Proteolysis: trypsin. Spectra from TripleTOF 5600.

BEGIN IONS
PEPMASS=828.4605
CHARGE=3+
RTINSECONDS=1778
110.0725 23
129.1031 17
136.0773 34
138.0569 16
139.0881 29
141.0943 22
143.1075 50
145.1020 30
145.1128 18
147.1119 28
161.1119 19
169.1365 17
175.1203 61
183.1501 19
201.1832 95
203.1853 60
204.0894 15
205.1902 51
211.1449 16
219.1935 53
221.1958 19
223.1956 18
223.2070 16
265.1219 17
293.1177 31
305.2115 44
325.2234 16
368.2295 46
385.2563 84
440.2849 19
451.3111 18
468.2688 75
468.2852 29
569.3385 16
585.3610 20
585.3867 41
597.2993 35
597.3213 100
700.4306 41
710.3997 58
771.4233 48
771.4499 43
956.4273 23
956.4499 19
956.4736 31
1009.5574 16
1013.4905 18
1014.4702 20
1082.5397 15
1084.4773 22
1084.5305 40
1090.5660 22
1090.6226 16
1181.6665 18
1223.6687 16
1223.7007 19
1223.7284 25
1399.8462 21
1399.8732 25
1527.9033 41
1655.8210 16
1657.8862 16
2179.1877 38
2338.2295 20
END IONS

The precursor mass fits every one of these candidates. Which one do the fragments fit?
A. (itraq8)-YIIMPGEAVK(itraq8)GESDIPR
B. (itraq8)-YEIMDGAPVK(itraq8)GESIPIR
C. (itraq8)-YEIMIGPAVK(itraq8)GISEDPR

Pick B, (itraq8)-YEIMDGAPVK(itraq8)GESIPIR.

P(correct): 0.99
Labelled peaks:
175.1203  y1+
385.2563  y3+
585.3610  y5+
771.4233  y7+
1399.8462  y10+
700.4306  y10++
1527.9033  y12+
468.2688  b1+
597.3213  b2+
710.3997  b3+
956.4736  b5+
1013.4905  b6+
1084.5305  b7+
368.2295  y3-NH3+
2179.1877  b15-NH3+
440.2849  a1+
136.0773  imm(Y)
305.2115  tag ion